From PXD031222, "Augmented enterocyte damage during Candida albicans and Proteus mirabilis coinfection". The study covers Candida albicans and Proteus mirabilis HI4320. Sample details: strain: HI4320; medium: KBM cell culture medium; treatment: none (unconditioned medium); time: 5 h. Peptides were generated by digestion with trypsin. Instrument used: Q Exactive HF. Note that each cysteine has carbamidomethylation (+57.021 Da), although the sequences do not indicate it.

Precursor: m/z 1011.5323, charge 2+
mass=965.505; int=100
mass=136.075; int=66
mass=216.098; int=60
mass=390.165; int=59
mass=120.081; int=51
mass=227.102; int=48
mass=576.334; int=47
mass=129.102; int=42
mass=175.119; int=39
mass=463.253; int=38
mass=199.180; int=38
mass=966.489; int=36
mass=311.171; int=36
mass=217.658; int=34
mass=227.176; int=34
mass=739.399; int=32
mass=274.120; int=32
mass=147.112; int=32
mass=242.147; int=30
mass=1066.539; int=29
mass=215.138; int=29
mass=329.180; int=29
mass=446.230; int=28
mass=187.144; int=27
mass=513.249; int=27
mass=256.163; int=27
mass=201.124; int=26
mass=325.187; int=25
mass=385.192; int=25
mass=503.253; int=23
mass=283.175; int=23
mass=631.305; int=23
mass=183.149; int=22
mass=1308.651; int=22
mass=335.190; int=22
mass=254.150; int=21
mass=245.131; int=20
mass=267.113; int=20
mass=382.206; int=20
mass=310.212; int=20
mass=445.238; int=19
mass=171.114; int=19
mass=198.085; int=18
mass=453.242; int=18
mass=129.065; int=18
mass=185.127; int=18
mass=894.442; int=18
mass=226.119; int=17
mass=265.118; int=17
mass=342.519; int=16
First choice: GASLMAALLQTPEYLQSTK
Confidence in the match: very high, 99%
Alternative assignments: none found
Elemental formula: C89H148N22O29S
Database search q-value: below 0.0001
Source protein: TetR-family transcriptional regulator (PMI2961, B4EZX2)
Species: Proteus mirabilis
Residues whose order the peaks leave open: G1-A2, M5-Q10, P12-E13, S17-T18
Marked peaks: 129.065 b2, 129.102 y1-H2O, 136.075 imm(Y), 147.112 y1, 198.085 b3-H2O, 216.098 b3, 256.163 internal AAL, 274.120 internal MAA, 311.171 b4-H2O, 329.180 b4, 335.190 y3, 390.165 internal PEY, 445.238 y4-H2O, 446.230 y4-NH3, 463.253 y4, 513.249 b6-H2O, 576.334 y5, 631.305 internal PEYLQ, 739.399 y6, 965.505 y8, 1066.539 y9